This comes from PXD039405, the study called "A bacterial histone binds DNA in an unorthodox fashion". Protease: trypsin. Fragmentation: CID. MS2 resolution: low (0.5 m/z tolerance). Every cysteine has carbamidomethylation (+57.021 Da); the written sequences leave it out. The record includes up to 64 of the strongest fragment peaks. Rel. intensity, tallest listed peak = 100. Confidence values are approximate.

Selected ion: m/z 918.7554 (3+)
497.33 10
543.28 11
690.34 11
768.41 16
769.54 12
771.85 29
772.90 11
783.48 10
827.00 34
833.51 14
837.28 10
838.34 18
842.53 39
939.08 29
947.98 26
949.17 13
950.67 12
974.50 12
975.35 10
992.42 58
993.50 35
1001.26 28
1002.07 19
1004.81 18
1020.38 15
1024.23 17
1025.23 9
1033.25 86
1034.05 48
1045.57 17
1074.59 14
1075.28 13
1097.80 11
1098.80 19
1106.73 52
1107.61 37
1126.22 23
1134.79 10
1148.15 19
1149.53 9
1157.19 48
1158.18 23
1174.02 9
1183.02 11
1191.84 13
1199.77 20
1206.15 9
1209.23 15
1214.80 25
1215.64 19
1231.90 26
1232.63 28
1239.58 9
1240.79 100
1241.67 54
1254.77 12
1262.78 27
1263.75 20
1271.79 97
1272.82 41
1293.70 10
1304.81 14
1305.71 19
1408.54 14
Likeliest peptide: VLNDTFGIEHGTM[Oxidation]MTVHSYTNDQK [0.50] or VLNDTFGIEHGTMM[Oxidation]TVHSYTNDQK [0.40] or VLNESFGIEHGTM[Oxidation]MTVHSYTNDQK [0.10]
Protein match: Glyceraldehyde-3-phosphate dehydrogenase (B9G79_13380, A0A1Z3NAJ6)
Location: 163-186
Protein's organism: Bdellovibrio bacteriovorus
Ions assigned (best match):
ion	m/z
y6	768.41
y8	992.42
y16^2	947.98
y17^2	1004.81
y18^2	1033.25
y19^2	1106.73
y20^2	1157.19
y20^3	771.85
y21^2	1214.80
y22^2	1271.79
b5	543.28
b6	690.34
b17^2	950.67
b20^2	1126.22
b21^2	1183.02
b22^2	1240.79
b23^2	1304.81
y7-18	837.28
y7-17	838.34
y8-18	974.50
y8+i	993.50